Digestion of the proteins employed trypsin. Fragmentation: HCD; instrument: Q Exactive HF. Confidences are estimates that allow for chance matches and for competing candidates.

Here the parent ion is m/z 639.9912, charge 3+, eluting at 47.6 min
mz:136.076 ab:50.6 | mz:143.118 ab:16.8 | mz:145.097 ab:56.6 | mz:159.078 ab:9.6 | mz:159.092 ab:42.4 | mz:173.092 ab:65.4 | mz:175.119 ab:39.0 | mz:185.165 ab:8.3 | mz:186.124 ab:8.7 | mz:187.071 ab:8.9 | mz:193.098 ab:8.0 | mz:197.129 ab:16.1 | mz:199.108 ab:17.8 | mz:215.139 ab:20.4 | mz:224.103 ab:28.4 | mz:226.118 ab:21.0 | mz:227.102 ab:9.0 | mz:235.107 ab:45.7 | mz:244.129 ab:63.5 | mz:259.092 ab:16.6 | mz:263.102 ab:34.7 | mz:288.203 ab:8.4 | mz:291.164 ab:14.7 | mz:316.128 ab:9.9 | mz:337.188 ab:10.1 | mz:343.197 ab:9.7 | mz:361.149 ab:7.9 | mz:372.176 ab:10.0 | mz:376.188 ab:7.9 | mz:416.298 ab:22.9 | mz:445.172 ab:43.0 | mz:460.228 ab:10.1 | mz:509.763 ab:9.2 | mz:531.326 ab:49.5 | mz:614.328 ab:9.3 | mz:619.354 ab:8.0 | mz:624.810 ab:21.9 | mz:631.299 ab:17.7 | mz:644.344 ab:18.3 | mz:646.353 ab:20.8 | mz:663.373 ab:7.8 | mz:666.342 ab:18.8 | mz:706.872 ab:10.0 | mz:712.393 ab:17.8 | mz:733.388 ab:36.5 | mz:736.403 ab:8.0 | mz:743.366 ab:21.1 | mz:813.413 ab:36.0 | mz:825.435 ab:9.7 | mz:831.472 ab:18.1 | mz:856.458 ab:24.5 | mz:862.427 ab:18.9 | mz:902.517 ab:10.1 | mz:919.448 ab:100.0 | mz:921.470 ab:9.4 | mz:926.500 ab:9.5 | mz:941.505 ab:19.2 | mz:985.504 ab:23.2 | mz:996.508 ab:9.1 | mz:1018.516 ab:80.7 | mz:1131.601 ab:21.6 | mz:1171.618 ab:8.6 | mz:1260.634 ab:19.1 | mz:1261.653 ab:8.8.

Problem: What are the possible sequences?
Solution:
1) TAAVWEEIVGESN[Deamidated]DKLR | confident

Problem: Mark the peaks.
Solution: 145.097 is a2; 159.078 is internal-GE-28; 159.092 is immonium W; 173.092 is b2; 175.119 is y1; 187.071 is internal-GE; 226.118 is b3-18; 244.129 is b3; 259.092 is internal-EE; 288.203 is y2; 316.128 is internal-WE; 343.197 is b4; 372.176 is internal-EEI; 416.298 is y3; 445.172 is internal-WEE; 460.228 is y8^2; 509.763 is y9^2; 531.326 is y4; 646.353 is y5; 733.388 is y6; 862.427 is y7; 919.448 is y8; 1018.516 is y9; 1131.601 is y10; 1260.634 is y11

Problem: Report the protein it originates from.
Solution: Nucleoporin SEH1 (SEH1L, Q96EE3), residues 82 to 98.